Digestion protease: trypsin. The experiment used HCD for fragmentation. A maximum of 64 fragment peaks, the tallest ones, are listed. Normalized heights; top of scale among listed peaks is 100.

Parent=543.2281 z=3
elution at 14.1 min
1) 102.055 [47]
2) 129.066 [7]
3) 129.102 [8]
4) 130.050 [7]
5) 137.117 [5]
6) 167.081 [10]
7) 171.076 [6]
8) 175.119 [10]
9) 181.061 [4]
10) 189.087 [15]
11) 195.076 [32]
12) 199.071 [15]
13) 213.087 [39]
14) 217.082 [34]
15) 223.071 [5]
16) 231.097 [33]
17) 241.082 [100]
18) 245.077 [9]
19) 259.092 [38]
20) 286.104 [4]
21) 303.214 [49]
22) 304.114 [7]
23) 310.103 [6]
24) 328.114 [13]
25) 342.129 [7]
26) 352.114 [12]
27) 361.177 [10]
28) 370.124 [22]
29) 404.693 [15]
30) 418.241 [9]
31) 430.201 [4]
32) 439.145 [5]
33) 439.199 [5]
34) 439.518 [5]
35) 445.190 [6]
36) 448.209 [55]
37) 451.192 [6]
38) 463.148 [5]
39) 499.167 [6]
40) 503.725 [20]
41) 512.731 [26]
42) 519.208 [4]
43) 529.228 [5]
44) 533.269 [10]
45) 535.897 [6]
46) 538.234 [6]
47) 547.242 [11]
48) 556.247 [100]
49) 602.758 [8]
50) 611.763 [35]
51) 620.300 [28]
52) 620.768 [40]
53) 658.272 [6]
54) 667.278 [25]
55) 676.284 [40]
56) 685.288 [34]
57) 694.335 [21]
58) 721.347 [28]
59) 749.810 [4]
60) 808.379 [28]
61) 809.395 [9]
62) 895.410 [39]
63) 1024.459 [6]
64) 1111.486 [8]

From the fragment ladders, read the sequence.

A precursor at m/z 543.2281 with charge 3+ means a neutral mass of 1626.662 Da.

The y ions, taken from the C-terminus, build up from water plus a proton (19.018):
y1 175.119: +156.101 = R
y2 303.214: +128.095 = K
y3 418.241: +115.027 = D
y4 533.269: +115.028 = D
y5 620.300: +87.031 = S
y6 721.347: +101.047 = T
y7 808.379: +87.032 = S
y8 895.410: +87.031 = S
y9 1024.459: +129.049 = E
y10 1111.486: +87.027 = S
How far from the last y ion to MH+? 516.18 = residues left unassigned

So far the sequence reads <gap 516.18>SESSTSDDKR, with masses in place of the unread parts.

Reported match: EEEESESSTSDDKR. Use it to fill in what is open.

516.18 Da is EEEE, whose residues add up to 516.170.
Its calculated mass is 1626.649 Da, and the precursor gives 1626.662.

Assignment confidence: 99%
Marked peaks:
- b(2)-H2O, 241.082
- y(10)++, 556.247
- y(8)++, 448.209
- y(2), 303.214
- a(1), 102.055
- y(12)-H2O++, 676.284
- y(11)++, 620.768
- y(8), 895.410
- b(2), 259.092
- y(11)-H2O++, 611.763
- ES internal, 217.082
- y(12)++, 685.288
- a(2), 231.097
- y(5), 620.300
- y(7), 808.379
- y(6), 721.347
- y(9)++, 512.731
- b(3)-H2O, 370.124
- y(9)-H2O++, 503.725
- ST internal, 189.087
- ES-H2O internal, 199.071
- y(7)++, 404.693
- y(10)-H2O++, 547.242
- y(4), 533.269
- y(6)++, 361.177
- y(1), 175.119
- y(3), 418.241
- y(10), 1111.486
- SES internal, 304.114
- y(9), 1024.459
- ST-H2O internal, 171.076
- b(4)-H2O, 499.167
- y(13)++, 749.810
- SES-H2O internal, 286.104